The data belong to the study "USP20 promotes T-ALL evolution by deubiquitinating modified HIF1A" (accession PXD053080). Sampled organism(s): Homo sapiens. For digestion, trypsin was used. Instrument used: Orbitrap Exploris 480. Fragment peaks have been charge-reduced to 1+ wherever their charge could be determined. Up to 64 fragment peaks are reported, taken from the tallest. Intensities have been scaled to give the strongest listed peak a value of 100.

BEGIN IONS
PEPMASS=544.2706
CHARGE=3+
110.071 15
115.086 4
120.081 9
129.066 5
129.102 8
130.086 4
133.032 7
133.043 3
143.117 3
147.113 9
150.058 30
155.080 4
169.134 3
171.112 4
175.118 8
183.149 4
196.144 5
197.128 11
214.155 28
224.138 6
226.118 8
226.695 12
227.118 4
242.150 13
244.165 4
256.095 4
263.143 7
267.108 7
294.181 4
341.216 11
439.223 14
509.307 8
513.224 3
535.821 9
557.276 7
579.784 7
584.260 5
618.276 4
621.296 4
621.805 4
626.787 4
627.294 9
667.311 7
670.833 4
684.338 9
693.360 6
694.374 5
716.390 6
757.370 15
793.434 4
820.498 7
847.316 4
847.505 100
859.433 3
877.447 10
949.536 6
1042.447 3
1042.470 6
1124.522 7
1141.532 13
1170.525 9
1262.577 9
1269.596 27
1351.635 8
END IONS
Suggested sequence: VPEEEKDTNVQVLM
Certainty: 99%
Modifications: none | Molecular formula: C69H115N17O26S | Neutral mass: 1629.790 Da | Peptide ends: one end was not made by the enzyme | Stretches of unproven order: V1-P2, K6-N9
Interpreted peaks: 150.058 -> y1, 169.134 -> a2, 197.128 -> b2, 263.143 -> y2, 341.216 -> internal QVL, 513.224 -> b9-17^2+, 579.784 -> y10-18^2+, 584.260 -> b5, 626.787 -> b11-17^2+, 757.370 -> y13-18^2+, 1042.470 -> b9, 1124.522 -> b10-17, 1141.532 -> b10, 1269.596 -> b11, 1351.635 -> b12-17